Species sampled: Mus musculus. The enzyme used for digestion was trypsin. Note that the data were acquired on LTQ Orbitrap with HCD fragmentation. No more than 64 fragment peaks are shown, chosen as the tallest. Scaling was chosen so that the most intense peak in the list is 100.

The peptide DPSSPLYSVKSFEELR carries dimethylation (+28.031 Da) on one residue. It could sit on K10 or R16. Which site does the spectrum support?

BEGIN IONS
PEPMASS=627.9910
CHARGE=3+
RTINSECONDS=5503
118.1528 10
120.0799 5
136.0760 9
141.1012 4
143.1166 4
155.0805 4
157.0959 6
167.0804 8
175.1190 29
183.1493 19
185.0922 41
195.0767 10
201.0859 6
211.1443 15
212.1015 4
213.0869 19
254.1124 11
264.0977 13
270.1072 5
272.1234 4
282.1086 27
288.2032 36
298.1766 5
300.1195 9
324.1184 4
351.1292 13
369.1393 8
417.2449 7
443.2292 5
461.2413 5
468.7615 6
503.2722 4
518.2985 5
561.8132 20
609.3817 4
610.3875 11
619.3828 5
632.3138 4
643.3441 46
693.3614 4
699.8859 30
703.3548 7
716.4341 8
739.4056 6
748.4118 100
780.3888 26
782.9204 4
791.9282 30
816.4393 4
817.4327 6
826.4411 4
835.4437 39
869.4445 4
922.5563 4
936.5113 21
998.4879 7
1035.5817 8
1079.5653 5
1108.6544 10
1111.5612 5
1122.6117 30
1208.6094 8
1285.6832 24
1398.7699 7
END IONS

The evidence from y1 at 175.1190, y2 at 288.2032 and y6 at 780.3888 fits K10 and not R16. K10 bears the modification, and the peptide is DPSSPLYSVK[Dimethyl]SFEELR.

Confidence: 90%
Peak labels: 120.0799 [immonium F], 136.0760 [immonium Y], 175.1190 [y1], 183.1493 [int. PL-CO], 185.0922 [a2], 195.0767 [b2-H2O], 211.1443 [int. PL], 213.0869 [b2], 272.1234 [a3], 282.1086 [b3-H2O], 288.2032 [y2], 298.1766 [int. SPL], 300.1195 [b3], 369.1393 [b4-H2O], 417.2449 [y3], 461.2413 [int. SPLY], 468.7615 [y7++], 518.2985 [y8++], 561.8132 [y9++], 643.3441 [y10++], 693.3614 [y5], 699.8859 [y11++], 716.4341 [int. PLYSVK[Dimethyl]], 739.4056 [y12-H2O++], 748.4118 [y12++], 780.3888 [y6], 782.9204 [y13-H2O++], 791.9282 [y13++], 826.4411 [y14-H2O++], 835.4437 [y14++], 936.5113 [y7], 1035.5817 [y8], 1122.6117 [y9], 1285.6832 [y10], 1398.7699 [y11]